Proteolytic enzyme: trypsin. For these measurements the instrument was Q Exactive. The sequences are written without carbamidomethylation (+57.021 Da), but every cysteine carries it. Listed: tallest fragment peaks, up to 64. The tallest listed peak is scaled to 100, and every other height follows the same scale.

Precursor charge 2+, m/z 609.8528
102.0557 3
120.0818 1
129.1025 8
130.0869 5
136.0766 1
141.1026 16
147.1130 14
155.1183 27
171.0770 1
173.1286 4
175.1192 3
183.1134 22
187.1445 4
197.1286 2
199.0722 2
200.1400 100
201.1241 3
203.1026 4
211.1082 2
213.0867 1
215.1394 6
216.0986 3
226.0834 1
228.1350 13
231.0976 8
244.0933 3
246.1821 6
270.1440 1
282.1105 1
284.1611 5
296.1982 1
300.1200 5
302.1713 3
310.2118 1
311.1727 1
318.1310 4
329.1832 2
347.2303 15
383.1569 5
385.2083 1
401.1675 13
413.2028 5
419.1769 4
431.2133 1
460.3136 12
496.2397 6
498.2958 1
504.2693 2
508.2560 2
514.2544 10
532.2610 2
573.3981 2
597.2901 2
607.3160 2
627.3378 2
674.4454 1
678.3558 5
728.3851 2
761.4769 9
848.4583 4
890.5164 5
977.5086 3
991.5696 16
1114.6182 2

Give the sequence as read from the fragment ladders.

The 2+ precursor ion, m/z 609.8528, has neutral mass 1217.691 Da.

y ions, from the C-terminus, starting at water plus a proton (19.018):
y1 147.1130: +128.0952 = K
y2 246.1821: +99.0691 = V
y3 347.2303: +101.0482 = T
y4 460.3136: +113.0833 = L/I
y5 573.3981: +113.0845 = L/I
y6 674.4454: +101.0473 = T
y7 761.4769: +87.0315 = S
y8 890.5164: +129.0395 = E
y9 991.5696: +101.0532 = T
Gap from the last y ion to MH+: 227.13 = a gap consistent with A + R, or L/I + N, or Q + V

b series, read from the N-terminus, beginning at a proton (1.007):
b2 228.1350: +227.1277 = a gap consistent with A + R, or L/I + N, or Q + V
b3 329.1832: +101.0482 = T

Putting the steps together: <227.1277>TESTLLTVK. This is not a full sequence. Leu and Ile weigh the same, so both are written L.

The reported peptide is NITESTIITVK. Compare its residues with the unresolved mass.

Gap 227.1277 -> NI (227.127)
Whole peptide: calculated 1217.687 Da, measured 1217.691.

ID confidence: 0.99
Peak identities:
- y1, 147.1130
- y2, 246.1821
- y3, 347.2303
- y4, 460.3136
- y5, 573.3981
- y6, 674.4454
- y7, 761.4769
- y8, 890.5164
- y9, 991.5696
- b2, 228.1350
- b3, 329.1832
- y1-H2O, 129.1025
- y1-NH3, 130.0869
- b2-NH3, 211.1082
- b3-H2O, 311.1727
- a2, 200.1400
- int. TV-CO, 173.1286
- int. TV-H2O, 183.1134
- int. IT-CO, 187.1445
- int. IT-H2O, 197.1286
- int. TV, 201.1241
- int. TE-CO, 203.1026
- int. TE-H2O, 213.0867
- int. IT, 215.1394
- int. TE, 231.0976
- int. STI-H2O, 284.1611
- int. TES-H2O, 300.1200
- int. STI, 302.1713
- int. TES, 318.1310
- int. TEST, 419.1769
- int. ITES, 431.2133
- imm. E, 102.0557
Another precursor seems to contribute: NEEGIAVGFER (2+, m/z 610.80): y1 175.1192, b2 244.0933, y4 508.2560, y6 678.3558, y8 848.4583, y9 977.5086